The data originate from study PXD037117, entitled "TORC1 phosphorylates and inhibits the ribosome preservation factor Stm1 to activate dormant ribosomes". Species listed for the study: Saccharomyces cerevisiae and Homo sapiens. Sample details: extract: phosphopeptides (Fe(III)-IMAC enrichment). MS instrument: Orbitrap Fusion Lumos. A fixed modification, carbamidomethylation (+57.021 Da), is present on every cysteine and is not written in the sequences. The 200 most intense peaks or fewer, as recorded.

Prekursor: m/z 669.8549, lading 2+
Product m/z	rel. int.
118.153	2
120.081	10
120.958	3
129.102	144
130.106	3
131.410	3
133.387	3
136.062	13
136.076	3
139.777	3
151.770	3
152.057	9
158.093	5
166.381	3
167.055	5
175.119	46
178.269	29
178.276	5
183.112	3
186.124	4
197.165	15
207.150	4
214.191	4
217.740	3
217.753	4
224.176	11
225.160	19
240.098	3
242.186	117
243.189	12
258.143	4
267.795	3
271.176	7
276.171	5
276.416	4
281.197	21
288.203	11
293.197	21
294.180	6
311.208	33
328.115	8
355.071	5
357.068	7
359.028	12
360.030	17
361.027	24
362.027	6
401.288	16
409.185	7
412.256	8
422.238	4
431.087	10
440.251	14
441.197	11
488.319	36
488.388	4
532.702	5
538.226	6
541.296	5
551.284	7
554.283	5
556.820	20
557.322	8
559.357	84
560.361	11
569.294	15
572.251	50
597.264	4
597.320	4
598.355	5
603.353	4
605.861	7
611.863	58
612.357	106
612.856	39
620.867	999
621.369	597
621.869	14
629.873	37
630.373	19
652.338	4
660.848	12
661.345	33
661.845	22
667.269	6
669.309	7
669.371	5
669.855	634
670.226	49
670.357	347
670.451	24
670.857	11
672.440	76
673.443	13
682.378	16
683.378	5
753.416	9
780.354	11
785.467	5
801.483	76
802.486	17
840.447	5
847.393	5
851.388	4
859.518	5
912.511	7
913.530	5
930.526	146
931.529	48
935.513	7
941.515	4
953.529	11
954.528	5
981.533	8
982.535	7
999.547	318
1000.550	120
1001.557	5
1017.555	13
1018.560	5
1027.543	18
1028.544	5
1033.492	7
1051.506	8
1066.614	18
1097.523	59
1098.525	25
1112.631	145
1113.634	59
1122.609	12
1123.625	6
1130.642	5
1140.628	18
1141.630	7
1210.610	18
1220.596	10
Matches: {"KLS[Phospho]EEIASLLR": "firm"}
PTMs: phosphorylation on S3
Formula: C55H100N15O21P
Calculated mass: 1337.6956 Da
Precursor mass error: -0.3 ppm
Bonds covered: 10 of 10
What each peak is: y1-17 (158.093), y1 (175.119), a2 (214.191), b2-18 (224.176), b2-17 (225.160), b2 (242.186), b2 M+1 (243.189), y2-17 (271.176), y2 (288.203), b3-98 (311.208), y3 (401.288), b3 (409.185), b4-98 (440.251), y4 (488.319), b4 (538.226), y10-98(2+) (556.820), y10-98(2+) M+1 (557.322), y5 (559.357), y5 M+1 (560.361), b5-98 (569.294), prec-98(2+) (620.867), prec-98(2+) M+1 (621.369), prec-98(2+) M+2 (621.869), prec-18(2+) (660.848), prec-17(2+) (661.345), prec-17(2+) M+1 (661.845), b5 (667.269), prec(2+) (669.855), prec(2+) M+1 (670.357), prec(2+) M+2 (670.857), y6 (672.440), y6 M+1 (673.443), b6-98 (682.378), b6-98 M+1 (683.378), b7-98 (753.416), b6 (780.354), y7 (801.483), y7 M+1 (802.486), b8-98 (840.447), b7 (851.388), y8-18 (912.511), y8 (930.526), y8 M+1 (931.529), b9-98 (953.529), b9-98 M+1 (954.528), y9-98 (999.547), y9-98 M+1 (1000.550), y9-98 M+2 (1001.557), b9-18 (1033.492), b9 (1051.506), b10-98 (1066.614), y9 (1097.523), y9 M+1 (1098.525), y10-98 (1112.631), y10-98 M+1 (1113.634), y10 (1210.610)